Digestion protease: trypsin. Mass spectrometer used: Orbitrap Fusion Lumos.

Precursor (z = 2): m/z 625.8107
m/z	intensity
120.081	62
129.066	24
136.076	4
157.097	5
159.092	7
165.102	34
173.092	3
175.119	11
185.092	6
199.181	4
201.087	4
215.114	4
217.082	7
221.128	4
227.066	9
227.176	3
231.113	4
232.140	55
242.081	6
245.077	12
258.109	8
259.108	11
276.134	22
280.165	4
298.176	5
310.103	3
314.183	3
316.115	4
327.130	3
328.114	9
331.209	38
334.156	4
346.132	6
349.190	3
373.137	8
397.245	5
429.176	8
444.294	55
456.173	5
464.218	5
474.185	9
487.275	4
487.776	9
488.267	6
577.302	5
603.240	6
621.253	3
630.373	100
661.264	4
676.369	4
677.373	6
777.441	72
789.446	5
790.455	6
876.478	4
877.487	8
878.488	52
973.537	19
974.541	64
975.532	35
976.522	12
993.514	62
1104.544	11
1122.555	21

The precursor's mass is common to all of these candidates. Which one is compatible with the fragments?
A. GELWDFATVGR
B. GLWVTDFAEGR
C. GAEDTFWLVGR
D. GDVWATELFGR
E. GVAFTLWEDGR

C, that is, GAEDTFWLVGR. The b and y ions that match come to 3 for A, 2 for B, 14 for C, 2 for D and 3 for E.

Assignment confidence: high
Peak identities: 630.373 [y5]; 777.441 [y6]; 993.514 [y8]; 120.081 [Imm-F]; 232.140 [y2]; 444.294 [y4]; 878.488 [y7]; 331.209 [y3]; 129.066 [b2]; 1122.555 [y9]; 245.077 [internal ED]; 175.119 [y1]; 1104.544 [y9-H2O]; 227.066 [internal ED-H2O]; 474.185 [b5]; 373.137 [b4]; 258.109 [b3]; 159.092 [Imm-W]; 217.082 [internal DT]; 603.240 [b6-H2O]; 157.097 [internal VG]; 456.173 [b5-H2O]; 316.115 [internal AED]; 201.087 [internal AE]; 334.156 [internal FW]; 215.114 [y2-NH3]; 173.092 [internal AE-CO]; 621.253 [b6]; 314.183 [y3-NH3]